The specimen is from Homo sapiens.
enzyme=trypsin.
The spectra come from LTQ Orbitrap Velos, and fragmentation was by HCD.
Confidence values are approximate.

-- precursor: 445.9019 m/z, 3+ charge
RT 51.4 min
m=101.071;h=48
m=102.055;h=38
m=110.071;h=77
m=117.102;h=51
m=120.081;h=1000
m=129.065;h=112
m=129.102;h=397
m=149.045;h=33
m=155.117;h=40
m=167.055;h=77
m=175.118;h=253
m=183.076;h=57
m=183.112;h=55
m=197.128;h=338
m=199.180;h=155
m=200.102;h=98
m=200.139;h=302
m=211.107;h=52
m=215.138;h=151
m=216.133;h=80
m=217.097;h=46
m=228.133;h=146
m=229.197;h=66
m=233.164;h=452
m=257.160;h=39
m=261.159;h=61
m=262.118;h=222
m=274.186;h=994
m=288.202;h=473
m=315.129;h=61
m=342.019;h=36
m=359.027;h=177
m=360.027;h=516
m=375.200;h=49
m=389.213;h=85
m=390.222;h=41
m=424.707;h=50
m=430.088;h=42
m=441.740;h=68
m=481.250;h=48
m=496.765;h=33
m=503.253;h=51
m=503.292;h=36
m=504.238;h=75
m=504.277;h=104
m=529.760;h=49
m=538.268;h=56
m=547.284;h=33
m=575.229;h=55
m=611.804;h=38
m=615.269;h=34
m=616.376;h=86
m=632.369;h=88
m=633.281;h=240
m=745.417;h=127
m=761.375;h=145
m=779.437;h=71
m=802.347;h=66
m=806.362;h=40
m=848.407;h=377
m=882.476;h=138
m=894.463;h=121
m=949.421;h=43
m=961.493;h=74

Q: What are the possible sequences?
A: LFNLSKEDDVR
Certainty: almost certain, 99%
Other candidates: none

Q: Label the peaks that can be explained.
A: {"imm. E": 102.055, "imm. F": 120.081, "y1": 175.118, "internal NL-CO": 200.139, "internal SK": 216.133, "internal NL": 228.133, "a2": 233.164, "y2-NH3": 257.160, "b2": 261.159, "internal FN": 262.118, "y2": 274.186, "b3": 375.200, "y3": 389.213, "y7²⁺": 424.707, "y8²⁺": 481.250, "y4": 504.238, "y9-NH3²⁺": 529.760, "y9²⁺": 538.268, "y10²⁺": 611.804, "y5-H2O": 615.269, "y5": 633.281, "y6": 761.375, "y7": 848.407, "y8": 961.493}
Probable co-eluting peptide: EIAQDFKTDLR [z=3] - y2 288.202, y4 504.277, y5 632.369, y6 779.437, y7 894.463